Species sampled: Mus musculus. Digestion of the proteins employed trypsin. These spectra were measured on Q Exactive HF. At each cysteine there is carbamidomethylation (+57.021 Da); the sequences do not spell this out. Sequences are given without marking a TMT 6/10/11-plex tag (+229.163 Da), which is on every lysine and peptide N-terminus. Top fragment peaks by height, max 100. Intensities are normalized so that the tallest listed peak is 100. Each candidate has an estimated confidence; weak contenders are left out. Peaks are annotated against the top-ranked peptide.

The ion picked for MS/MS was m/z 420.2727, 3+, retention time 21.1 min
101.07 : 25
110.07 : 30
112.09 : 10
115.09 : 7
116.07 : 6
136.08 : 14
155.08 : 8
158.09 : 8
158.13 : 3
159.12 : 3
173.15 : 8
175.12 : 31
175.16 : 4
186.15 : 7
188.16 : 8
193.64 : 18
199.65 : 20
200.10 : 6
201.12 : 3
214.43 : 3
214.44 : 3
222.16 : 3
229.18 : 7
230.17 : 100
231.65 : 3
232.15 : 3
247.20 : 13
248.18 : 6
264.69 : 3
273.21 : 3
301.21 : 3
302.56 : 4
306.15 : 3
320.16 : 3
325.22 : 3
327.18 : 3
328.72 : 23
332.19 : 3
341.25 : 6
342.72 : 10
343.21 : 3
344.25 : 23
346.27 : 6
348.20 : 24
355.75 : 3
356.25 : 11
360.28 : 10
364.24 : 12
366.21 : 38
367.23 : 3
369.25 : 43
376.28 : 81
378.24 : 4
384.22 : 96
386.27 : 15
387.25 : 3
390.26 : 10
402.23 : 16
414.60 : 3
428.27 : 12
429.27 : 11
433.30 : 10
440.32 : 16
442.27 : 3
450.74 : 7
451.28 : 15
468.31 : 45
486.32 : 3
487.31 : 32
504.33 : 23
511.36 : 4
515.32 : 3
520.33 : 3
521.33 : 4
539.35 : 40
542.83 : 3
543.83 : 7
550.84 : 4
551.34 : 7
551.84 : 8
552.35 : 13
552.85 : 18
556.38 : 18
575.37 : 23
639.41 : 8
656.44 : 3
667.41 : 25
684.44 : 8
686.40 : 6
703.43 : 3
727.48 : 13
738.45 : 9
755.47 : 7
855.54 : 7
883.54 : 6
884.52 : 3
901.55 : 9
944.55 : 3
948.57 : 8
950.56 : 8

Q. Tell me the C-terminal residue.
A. K, lysine.

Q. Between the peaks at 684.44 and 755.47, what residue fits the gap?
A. The gap comes to 71.03. The residue that fits is alanine (A), residue mass 71.04.

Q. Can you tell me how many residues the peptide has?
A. 7 residues in total.

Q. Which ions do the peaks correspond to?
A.
intact tag	230.17
y1	376.28
b2-NH3	468.31
b3-NH3	539.35
y2-NH3	487.31
imm. Q	101.07
b4-NH3	667.41
y2	504.33
y3	575.37
b3	556.38
b1^2	193.64
b1	386.27
a5	727.48
b4^2	342.72
imm. R-NH3	112.09
b5-NH3	738.45
b4	684.44
a6	855.54
b5	755.47
y4-NH3	686.40
b6	883.54
b5^2	378.24
b6^2	442.27
a4	656.44
y2-H2O	486.32
y4	703.43
precursor-NH3^3	414.60

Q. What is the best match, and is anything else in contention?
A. RVAQAQK [0.99]

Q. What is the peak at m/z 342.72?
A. The ion b4^2 gives the peak at m/z 342.72; it corresponds to the first 4 residues (RVAQ), charge 2+.